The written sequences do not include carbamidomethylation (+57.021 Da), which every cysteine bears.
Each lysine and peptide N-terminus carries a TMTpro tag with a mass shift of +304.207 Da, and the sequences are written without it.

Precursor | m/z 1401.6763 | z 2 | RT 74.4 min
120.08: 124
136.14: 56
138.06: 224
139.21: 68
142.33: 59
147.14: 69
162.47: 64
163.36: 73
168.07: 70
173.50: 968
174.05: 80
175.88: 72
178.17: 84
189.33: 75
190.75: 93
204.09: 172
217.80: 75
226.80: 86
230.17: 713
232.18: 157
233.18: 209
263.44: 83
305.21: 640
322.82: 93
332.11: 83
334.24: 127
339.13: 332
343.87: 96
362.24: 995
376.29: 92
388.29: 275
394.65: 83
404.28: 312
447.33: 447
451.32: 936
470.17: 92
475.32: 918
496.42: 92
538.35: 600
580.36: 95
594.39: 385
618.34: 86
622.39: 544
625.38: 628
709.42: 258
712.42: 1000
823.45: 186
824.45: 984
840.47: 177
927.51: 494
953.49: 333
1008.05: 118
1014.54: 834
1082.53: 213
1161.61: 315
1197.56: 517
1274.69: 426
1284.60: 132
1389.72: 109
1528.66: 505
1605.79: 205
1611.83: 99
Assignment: GLFSDEEDSEDLFSSQSSSK, confident, 99%
PTMs: only the fixed ones
Monoisotopic mass: 2801.3376 Da
Error: +0.2 ppm
Intensity explained: 71%
Backbone bonds with an ion: 19 of 19
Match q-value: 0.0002
Neutral mass: 2801.338 Da
Stretches of unproven order: none
Assigned peaks: 451.32 = y1+ +K, 538.35 = y2+ +S, 625.38 = y3+ +S, 712.42 = y4+ +S, 840.47 = y5+ +Q, 927.51 = y6+ +S, 1014.54 = y7+ +S, 1161.61 = y8+ +F, 1274.69 = y9+ +L, 1389.72 = y10+ +D, 1605.79 = y12+ +SE, 362.24 = b1+ +G, 475.32 = b2+ +L, 622.39 = b3+ +F, 709.42 = b4+ +S, 824.45 = b5+ +D, 953.49 = b6+ +E, 1082.53 = b7+ +E, 1197.56 = b8+ +D, 1284.60 = b9+ +S, 1528.66 = b11+ +ED, 823.45 = y5-NH3+, 334.24 = a1+, 447.33 = a2+, 594.39 = a3+, 332.11 = internal-SDE, 120.08 = imm(F), 305.21 = tag ion

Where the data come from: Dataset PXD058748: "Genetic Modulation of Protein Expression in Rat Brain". Species sampled: Rattus norvegicus. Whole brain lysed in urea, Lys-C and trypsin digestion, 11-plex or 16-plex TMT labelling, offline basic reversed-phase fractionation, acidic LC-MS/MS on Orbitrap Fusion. Protease for the digest: trypsin. The instrument was Orbitrap Fusion, and the fragmentation method was HCD.